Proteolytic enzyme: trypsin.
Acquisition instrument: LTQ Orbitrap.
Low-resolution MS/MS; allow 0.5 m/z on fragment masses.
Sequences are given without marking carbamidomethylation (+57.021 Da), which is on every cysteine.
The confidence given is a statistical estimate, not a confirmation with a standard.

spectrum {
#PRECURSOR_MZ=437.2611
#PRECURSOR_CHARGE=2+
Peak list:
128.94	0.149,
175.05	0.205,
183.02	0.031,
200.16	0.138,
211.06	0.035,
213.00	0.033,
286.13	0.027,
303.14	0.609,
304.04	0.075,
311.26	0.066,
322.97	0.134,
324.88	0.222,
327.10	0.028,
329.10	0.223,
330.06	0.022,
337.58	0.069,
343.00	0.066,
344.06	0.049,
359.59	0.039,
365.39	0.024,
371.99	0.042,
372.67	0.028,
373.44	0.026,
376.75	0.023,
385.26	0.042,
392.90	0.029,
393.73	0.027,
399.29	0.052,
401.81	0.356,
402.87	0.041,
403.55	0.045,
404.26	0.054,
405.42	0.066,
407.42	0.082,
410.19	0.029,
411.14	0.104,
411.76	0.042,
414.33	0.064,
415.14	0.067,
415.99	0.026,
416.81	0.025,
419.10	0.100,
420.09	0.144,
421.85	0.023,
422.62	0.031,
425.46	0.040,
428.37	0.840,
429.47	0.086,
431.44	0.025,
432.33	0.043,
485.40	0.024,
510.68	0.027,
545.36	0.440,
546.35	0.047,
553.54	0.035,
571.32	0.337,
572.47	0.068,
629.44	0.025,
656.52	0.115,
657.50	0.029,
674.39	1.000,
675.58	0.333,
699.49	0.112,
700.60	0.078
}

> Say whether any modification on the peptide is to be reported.
No, there is none to report.

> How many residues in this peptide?
The peptide has 7 residues.

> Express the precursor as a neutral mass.
Taking the proton mass 1.00728 off the m/z and then multiplying by 2 gives 872.508 Da.

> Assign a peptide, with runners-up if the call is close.
AKEIEKR
How sure: 90%
Not ruled out: none

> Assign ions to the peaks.
175.05,y1
303.14,y2
432.33,y3
545.36,y4
674.39,y5
401.81,y6^2
200.16,b2
329.10,b3
571.32,b5
699.49,b6
183.02,b2-NH3
311.26,b3-H2O
428.37,precursor-H2O^2
546.35,y4+i
572.47,b5+i
675.58,y5+i

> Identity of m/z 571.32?
The signal at m/z 571.32 corresponds to b5, namely the first 5 residues (AKEIE), charge 1+.

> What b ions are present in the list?
b2, b3, b5 and b6.

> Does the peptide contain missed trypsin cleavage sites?
missed=2; after K2 and K6.

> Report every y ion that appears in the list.
y1, y2, y3, y4, y5 and y6.